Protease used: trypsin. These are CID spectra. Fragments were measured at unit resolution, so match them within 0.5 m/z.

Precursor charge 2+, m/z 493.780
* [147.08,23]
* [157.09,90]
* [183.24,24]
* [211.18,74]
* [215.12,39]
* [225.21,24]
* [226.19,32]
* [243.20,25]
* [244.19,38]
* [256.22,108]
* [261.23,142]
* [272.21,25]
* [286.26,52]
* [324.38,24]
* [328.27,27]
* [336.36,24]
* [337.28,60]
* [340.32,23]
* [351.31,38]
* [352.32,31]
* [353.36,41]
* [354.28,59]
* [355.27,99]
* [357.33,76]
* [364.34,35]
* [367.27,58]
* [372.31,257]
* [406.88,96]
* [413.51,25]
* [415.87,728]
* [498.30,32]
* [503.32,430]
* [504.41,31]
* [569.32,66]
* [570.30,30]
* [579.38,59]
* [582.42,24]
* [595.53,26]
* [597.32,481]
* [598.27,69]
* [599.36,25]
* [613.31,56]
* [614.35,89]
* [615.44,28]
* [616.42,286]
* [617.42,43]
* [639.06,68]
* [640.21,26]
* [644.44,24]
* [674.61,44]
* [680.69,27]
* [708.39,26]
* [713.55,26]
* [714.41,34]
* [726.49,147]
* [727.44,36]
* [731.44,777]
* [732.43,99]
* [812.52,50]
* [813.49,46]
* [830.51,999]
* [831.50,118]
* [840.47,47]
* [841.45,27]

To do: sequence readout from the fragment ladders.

The precursor at m/z 493.780, charge 2+, has a neutral mass of 985.545 Da.

Here is the y series, read from the C-terminus and starting from water plus a proton (19.018):
y1 147.08: +128.06 = K/Q
y2 261.23: +114.15 = N
y4 503.32: +242.09 = a gap (could be E + L/I, or K/Q + N, in either order)
y5 616.42: +113.10 = L/I
y6 731.44: +115.02 = D
y7 830.51: +99.07 = V
MH+ exceeds the last y ion by 156.04, corresponding to a gap (could be R, or G + V, in either order)

We read the b series from the N-terminus, starting from a proton (1.007):
b(n) 157.09: +156.08 = a gap (could be R, or G + V, in either order)
b(n) 256.22: +99.13 = V
b(n) 597.32: +341.10 = unidentified residues
b(n) 726.49: +129.17 = E
b(n) 840.47: +113.98 = N
Subtracting water and the last b ion from MH+: 128.07 = K/Q

Joining the ladders at b 597.32 and y 503.32: 113.08 = L/I

So far the sequence reads [gap 156.08]VDLLEN(K/Q), with masses in place of the unread parts. L = Leu or Ile.

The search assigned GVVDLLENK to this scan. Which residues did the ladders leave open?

GV accounts for the 156.08 gap (calc. 156.090).
Whole peptide: calculated 985.544 Da, measured 985.545.

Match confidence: 99%
Annotation: 147.08 = y(1), 157.09 = b(2), 244.19 = y(2)-NH3, 256.22 = b(3), 261.23 = y(2), 372.31 = y(3)-H2O, 406.88 = y(7)-H2O 2+, 415.87 = y(7) 2+, 503.32 = y(4), 504.41 = y(4) 13C, 579.38 = b(6)-H2O, 597.32 = b(6), 598.27 = b(6) 13C, 616.42 = y(5), 617.42 = y(5) 13C, 708.39 = b(7)-H2O, 714.41 = y(6)-NH3, 726.49 = b(7), 727.44 = b(7) 13C, 731.44 = y(6), 732.43 = y(6) 13C, 830.51 = y(7), 831.50 = y(7) 13C, 840.47 = b(8), 841.45 = b(8) 13C